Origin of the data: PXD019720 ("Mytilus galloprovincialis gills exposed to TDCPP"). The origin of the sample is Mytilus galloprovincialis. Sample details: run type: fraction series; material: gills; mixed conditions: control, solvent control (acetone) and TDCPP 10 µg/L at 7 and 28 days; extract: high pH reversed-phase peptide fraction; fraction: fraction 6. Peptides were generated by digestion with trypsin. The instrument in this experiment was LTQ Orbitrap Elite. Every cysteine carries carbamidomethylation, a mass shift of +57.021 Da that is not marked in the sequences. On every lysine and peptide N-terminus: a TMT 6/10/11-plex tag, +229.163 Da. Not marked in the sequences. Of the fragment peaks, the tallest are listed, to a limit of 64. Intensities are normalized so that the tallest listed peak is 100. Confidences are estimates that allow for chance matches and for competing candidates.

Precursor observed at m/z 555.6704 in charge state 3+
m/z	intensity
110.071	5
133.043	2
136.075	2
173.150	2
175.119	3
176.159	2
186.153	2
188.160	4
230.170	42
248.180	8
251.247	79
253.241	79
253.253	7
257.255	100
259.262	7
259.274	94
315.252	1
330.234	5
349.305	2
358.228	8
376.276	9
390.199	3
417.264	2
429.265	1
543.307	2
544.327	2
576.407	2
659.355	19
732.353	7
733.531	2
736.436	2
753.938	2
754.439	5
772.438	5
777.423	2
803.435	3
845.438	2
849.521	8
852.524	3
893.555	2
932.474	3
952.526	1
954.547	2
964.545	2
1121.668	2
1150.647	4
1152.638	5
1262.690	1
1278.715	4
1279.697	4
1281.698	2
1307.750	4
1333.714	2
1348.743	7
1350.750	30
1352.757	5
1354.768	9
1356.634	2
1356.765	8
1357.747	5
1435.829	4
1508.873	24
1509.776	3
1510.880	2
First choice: QSVDLCKK, very likely
Theoretical neutral mass: 1663.9900 Da; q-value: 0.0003; Source protein: Clathrin heavy chain (MGAL_10B026917, A0A8B6GYC9); Neutral mass: 1663.989 Da; Stretches of unproven order: S2-V3
What each peak is: 133.043 [imm C(cam)], 230.170 [whole tag], 330.234 [a1], 358.228 [b1], 376.276 [y1], 417.264 [a2], 544.327 [b3], 659.355 [b4], 733.531 [y2], 772.438 [b5], 893.555 [y3], 932.474 [b6], 1121.668 [y5]